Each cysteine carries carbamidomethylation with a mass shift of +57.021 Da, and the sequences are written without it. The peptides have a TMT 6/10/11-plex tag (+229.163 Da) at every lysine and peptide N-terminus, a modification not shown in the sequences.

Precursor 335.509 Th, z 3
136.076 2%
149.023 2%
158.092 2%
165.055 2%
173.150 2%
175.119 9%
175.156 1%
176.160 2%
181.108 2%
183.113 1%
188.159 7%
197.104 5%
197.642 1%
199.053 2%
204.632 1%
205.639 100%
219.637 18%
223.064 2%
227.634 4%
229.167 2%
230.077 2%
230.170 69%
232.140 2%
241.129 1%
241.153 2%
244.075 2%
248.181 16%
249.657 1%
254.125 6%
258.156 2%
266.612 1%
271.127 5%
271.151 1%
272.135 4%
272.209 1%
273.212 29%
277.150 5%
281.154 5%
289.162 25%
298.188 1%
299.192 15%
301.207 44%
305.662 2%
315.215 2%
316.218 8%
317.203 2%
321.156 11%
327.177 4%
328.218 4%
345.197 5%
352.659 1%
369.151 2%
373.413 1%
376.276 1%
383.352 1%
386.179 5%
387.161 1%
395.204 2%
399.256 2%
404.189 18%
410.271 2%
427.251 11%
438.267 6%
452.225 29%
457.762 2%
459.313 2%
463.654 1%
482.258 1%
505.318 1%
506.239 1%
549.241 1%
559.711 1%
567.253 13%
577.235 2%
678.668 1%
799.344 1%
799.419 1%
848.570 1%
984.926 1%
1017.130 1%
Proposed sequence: AHDGGRY, very likely, 85%
Mods: only the fixed ones | Bond coverage: 4 of 6 | Protein match: Collagen alpha-1(I) chain (COL1A1, P02452) | Residues: 1209-1215 | Protein's organism: Homo sapiens | Peptide ends: one end was not made by the enzyme
Fragment ions: imm Y (136.08) | b_2²⁺ (219.64) | DGG internal (230.08) | whole tag (230.17) | GGR internal (271.15) | a_1 (273.21) | b_3²⁺ (277.15) | b_1 (301.21) | b_4²⁺ (305.66) | y_2-NH3 (321.16) | y_6²⁺ (352.66) | DGGR internal (386.18) | y_3 (395.20) | a_2 (410.27) | b_2 (438.27) | y_4 (452.23) | y_5-H2O (549.24) | y_5 (567.25)

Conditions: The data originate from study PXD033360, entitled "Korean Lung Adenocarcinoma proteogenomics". Sample source (organism): Homo sapiens. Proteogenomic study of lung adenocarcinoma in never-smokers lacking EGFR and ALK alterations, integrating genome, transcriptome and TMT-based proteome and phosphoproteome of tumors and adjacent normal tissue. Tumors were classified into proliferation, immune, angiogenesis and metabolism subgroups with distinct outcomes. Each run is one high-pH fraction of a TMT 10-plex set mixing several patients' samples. Experimental condition: material: lung tissue; clinical group: never-smoker lung adenocarcinoma without EGFR or ALK alteration; extract: tryptic peptides, high-pH reversed-phase fraction, global proteome; fraction: 15. The protease here was trypsin. Acquired on Q Exactive with HCD.